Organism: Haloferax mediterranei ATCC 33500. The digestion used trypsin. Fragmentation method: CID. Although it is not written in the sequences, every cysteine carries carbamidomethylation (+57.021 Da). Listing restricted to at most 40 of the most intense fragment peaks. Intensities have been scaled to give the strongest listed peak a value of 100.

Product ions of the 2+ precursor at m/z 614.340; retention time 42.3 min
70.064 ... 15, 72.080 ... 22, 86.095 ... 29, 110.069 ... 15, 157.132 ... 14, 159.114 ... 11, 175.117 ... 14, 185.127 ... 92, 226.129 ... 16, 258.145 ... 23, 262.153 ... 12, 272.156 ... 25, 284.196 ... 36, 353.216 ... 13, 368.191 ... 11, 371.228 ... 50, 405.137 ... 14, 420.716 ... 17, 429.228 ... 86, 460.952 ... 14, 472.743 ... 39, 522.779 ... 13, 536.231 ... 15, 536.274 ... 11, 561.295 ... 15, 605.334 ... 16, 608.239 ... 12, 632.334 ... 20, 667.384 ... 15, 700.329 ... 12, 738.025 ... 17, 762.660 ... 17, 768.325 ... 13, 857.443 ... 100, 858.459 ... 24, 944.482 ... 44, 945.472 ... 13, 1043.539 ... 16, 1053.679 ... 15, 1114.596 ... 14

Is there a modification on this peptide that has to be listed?
No, nothing to report.

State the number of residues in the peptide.
It has 12 residues.

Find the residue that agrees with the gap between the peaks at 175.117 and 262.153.
gap=87.036; residue=serine (S); residue mass=87.032

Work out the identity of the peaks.
175.117 is y(1), 262.153 is y(2), 561.295 is y(5), 632.334 is y(6), 857.443 is y(8), 429.228 is y(8)++, 944.482 is y(9), 472.743 is y(9)++, 1043.539 is y(10), 1114.596 is y(11), 185.127 is b(2), 284.196 is b(3), 371.228 is b(4), 667.384 is b(7), 420.716 is y(8)-NH3++, 353.216 is b(4)-H2O, 157.132 is a(2), 605.334 is prec-H2O++, 258.145 is int(AVS), 368.191 is int(PQAA), 70.064 is imm(P), 72.080 is imm(V), 86.095 is imm(L/I)

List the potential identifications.
1. IAVSPQAADISR (high)

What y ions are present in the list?
y1, y2, y5, y6, y8, y9, y10 and y11.